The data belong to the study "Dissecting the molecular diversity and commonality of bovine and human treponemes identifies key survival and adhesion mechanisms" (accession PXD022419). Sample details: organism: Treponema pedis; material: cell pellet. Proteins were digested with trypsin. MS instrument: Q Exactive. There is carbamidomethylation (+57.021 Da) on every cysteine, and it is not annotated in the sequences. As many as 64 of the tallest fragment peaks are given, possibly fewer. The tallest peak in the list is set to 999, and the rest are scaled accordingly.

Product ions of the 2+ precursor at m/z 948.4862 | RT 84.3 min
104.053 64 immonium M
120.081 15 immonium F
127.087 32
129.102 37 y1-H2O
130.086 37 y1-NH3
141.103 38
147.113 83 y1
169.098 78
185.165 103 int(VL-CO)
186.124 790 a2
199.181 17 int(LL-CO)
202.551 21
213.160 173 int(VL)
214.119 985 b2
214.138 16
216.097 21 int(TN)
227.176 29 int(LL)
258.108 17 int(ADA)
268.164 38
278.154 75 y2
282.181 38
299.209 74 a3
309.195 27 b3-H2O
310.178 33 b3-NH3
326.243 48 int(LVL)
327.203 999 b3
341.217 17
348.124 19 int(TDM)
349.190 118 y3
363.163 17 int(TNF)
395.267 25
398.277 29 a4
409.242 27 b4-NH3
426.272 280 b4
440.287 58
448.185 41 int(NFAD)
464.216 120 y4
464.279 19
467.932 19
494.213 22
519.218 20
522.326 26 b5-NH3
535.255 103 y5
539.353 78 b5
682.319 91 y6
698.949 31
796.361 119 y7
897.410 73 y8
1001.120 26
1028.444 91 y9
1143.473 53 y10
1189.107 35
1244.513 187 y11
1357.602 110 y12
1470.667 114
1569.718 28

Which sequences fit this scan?
#1 NVLVLLTDMTNFADAMK 99%

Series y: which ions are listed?
y1, y2, y3, y4, y5, y6, y7, y8, y9, y10, y11 and y12.

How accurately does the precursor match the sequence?
Calculated m/z 948.4839 implies an error of +2.4 ppm.

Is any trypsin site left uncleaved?
Missed cleavages: none.